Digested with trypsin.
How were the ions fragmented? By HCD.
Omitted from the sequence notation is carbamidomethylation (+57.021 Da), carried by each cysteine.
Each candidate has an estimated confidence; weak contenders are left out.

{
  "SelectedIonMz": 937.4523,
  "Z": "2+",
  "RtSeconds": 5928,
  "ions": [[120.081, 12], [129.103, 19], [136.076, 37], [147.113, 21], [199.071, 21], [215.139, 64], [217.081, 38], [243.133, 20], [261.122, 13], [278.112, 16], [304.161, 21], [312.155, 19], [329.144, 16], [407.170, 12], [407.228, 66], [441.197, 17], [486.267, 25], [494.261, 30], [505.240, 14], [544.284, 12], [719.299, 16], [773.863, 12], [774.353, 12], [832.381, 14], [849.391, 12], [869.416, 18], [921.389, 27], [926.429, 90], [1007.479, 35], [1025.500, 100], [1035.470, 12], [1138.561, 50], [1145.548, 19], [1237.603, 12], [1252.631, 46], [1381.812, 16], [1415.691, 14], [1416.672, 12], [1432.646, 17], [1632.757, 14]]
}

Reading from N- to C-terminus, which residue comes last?
Lysine, i.e. K.

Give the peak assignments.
[(147.113, "y1+"), (407.228, "y3+"), (494.261, "y4+"), (869.416, "y7+"), (926.429, "y8+"), (1025.500, "y9+"), (1252.631, "y11+"), (1415.691, "y12+"), (243.133, "b2+"), (849.391, "b7+"), (129.103, "y1-H2O+"), (1007.479, "y9-H2O+"), (312.155, "b3-H2O+"), (441.197, "b4-H2O+"), (719.299, "b6-NH3+"), (832.381, "b7-NH3+"), (215.139, "a2+"), (199.071, "int(SE-H2O)"), (217.081, "int(SE)"), (261.122, "int(PY)"), (278.112, "int(YN)"), (120.081, "imm. F"), (136.076, "imm. Y")]

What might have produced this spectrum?
EISEYNIVGNNFSPYK (99%)

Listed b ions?
b2 and b7.

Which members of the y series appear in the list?
y1, y3, y4, y7, y8, y9, y11 and y12.

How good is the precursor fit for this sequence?
The m/z should be 937.4520 in theory, so the error is +0.3 ppm.